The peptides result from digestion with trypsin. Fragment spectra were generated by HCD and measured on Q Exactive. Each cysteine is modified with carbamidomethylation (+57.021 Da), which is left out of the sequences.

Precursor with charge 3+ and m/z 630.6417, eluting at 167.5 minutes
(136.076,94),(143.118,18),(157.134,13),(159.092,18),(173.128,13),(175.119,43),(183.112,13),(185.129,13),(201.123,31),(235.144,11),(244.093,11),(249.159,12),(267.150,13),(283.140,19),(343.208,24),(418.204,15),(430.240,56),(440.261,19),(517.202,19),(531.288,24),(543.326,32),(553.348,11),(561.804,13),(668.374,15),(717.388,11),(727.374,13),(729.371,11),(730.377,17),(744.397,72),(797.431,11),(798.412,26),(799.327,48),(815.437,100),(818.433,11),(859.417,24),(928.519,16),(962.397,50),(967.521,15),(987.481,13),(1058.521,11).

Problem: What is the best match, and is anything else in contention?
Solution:
1) WSQDPGQYIANSLSPAR 0.99

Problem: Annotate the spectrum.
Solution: 136.08 immonium Y | 157.13 int. IA-28 | 159.09 immonium W | 173.13 int. SL-28 | 175.12 y1 | 183.11 int. SL-18 | 185.13 int. IA | 201.12 int. SL | 244.09 int. QD | 283.14 int. PGQ | 343.21 y3 | 430.24 y4 | 517.20 b4 | 543.33 y5 | 727.37 y7-17 | 744.40 y7 | 797.43 y8-18 | 798.41 y8-17 | 799.33 b7 | 815.44 y8 | 928.52 y9 | 962.40 b8

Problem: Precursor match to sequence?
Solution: The error is -1.9 ppm relative to the theoretical m/z of 630.6429.

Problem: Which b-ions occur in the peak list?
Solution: b4, b7 and b8.

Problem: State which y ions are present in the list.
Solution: y1, y3, y4, y5, y7, y8 and y9.